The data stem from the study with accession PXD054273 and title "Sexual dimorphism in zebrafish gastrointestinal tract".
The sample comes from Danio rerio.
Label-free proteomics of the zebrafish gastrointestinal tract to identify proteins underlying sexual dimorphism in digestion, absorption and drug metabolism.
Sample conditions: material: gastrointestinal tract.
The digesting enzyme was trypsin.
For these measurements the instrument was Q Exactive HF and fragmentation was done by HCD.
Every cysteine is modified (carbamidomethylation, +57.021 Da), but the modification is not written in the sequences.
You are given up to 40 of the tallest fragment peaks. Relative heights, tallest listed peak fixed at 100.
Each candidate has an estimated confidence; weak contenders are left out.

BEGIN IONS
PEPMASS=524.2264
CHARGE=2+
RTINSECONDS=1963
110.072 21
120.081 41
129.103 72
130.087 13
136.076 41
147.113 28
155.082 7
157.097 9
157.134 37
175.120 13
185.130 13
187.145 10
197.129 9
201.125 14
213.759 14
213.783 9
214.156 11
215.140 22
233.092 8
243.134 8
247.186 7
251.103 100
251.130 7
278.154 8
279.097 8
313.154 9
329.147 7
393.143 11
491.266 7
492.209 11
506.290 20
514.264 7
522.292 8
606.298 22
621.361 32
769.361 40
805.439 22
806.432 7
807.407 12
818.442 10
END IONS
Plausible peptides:
1) DYYDNVMK (0.99)
Modifications: none; Calculated monoisotopic mass: 1046.4379 Da; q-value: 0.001; Source protein: Sucrase-isomaltase, intestinal (si, A0AC58HWA7); Residues: 1362-1369; Species: Danio rerio; Stretches of unproven order: D1-Y2, N5-V6
Peak labels: y(1)-H2O = 129.103, y(1)-NH3 = 130.087, imm(Y) = 136.076, y(1) = 147.113, a(2) = 251.103, y(2) = 278.154, b(2) = 279.097, internal-DNV = 329.147, internal-YDN = 393.143, y(4) = 491.266, internal-YDNV = 492.209, y(5) = 606.298, y(6) = 769.361